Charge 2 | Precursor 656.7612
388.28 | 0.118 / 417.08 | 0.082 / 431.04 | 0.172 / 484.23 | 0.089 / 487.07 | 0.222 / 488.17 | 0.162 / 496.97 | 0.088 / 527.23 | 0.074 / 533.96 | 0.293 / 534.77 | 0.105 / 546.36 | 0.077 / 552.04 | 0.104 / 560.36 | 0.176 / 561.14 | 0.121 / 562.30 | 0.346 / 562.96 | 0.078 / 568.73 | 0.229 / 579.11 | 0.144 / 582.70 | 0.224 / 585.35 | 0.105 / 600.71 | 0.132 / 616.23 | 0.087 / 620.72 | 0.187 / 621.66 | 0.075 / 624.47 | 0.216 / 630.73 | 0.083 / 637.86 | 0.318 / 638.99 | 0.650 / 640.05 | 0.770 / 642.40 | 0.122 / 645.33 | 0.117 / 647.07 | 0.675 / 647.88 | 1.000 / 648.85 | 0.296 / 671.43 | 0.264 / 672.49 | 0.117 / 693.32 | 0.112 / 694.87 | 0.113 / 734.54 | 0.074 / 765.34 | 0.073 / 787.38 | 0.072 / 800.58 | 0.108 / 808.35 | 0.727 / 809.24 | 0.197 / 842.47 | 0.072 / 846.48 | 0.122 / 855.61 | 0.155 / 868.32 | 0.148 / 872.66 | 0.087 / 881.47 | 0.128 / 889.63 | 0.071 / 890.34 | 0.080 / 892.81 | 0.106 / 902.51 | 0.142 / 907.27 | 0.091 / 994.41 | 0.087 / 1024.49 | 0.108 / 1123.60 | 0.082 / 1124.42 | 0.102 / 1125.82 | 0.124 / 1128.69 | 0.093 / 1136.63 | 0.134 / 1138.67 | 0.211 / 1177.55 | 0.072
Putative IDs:
#1 [Acetyl]-M[Oxidation]ESVDNM[Oxidation]QER: 0.99
PTMs: acetylation on the N-terminus, oxidation on M1 and oxidation on M7; Chemical formula: C49H81N15O23S2; Calculated mass: 1311.5071 Da; Precursor mass error: +0.6 ppm; Bonds covered: 7 of 9; Organism: Ceratopteris richardii; Measured neutral mass: 1311.508 Da; Stretches of unproven order: S3-V4, Q8-E9
Peaks accounted for: 388.28 is b3-H2O, 562.30 is y9 2+ or y4-NH3, 647.88 is precursor-H2O 2+, 693.32 is y5, 734.54 is b6, 808.35 is y6, 809.24 is y6 M+1, 881.47 is b7, 889.63 is y7-H2O, 890.34 is y7-NH3, 994.41 is y8, 1123.60 is y9, 1138.67 is b9

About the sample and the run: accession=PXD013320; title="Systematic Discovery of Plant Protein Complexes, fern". Organism of origin: Ceratopteris richardii. Native protein complexes of fern (Ceratopteris richardii) frond extract were separated by size exclusion chromatography to profile co-fractionating proteins. Runs are consecutive fractions of a single separation, with no treatment comparison. The sample: run type: fraction series; material: frond extract; extract: native extract, size exclusion chromatography. Protease used: trypsin. Instrument of acquisition: Orbitrap Fusion. Fragments were measured at unit resolution, so match them within 0.5 m/z.